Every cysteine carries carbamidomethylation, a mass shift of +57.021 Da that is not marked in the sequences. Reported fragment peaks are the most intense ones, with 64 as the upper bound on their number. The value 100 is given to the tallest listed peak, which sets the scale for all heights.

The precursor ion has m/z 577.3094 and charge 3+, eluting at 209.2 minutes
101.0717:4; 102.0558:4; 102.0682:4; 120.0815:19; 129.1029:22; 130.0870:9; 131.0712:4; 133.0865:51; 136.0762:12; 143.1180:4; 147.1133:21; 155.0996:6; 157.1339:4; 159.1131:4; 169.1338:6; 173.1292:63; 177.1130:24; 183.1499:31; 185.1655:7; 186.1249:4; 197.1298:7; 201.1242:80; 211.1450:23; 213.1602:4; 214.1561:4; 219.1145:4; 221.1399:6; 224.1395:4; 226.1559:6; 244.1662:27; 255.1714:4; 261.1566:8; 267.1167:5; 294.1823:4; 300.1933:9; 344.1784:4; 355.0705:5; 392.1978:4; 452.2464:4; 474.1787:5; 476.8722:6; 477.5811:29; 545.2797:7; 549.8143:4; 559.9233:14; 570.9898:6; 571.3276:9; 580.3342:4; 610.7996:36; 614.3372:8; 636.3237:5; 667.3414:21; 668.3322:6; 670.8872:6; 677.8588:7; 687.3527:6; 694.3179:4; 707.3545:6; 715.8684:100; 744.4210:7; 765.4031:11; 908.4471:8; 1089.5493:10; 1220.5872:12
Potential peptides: {"SLVPLMGEVRQQMGGK": "secure, 99%"}
PTMs: none
Formula: C73H128N22O22S2
Share of listed intensity explained: 64%
Source protein: Guanidino acid hydrolase, mitochondrial (AGMAT, Q9BSE5)
Protein's organism: Homo sapiens
Order taken from the database: S1-L2, G7-E8, V9-Q12
Annotation: {"y13 2+": 715.8684, "b2": 201.1242, "a2": 173.1292, "y11 2+": 610.7996, "int. PL-CO": 183.1499, "y13 3+": 477.5811, "int. PL": 211.1450, "y1-H2O": 129.1029, "y12 2+": 667.3414, "y1": 147.1133, "y11": 1220.5872, "y14 2+": 765.4031, "y10": 1089.5493, "y1-NH3": 130.0870, "b3": 300.1933, "y3": 261.1566, "y10 2+": 545.2797, "int. LV-CO": 185.1655, "int. VP": 197.1298, "y13-NH3 2+": 707.3545, "int. VP-CO": 169.1338, "imm Q": 101.0717, "y2-H2O": 186.1249, "int. LV": 213.1602, "y8 2+": 452.2464, "y4": 392.1978, "imm E": 102.0558}

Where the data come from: The biological material was derived from Homo sapiens. Conditions of this sample: material: colorectal tissue, microdissected cells (FFPE); clinical group: cancer. Proteolysis: trypsin. Fragmented by HCD.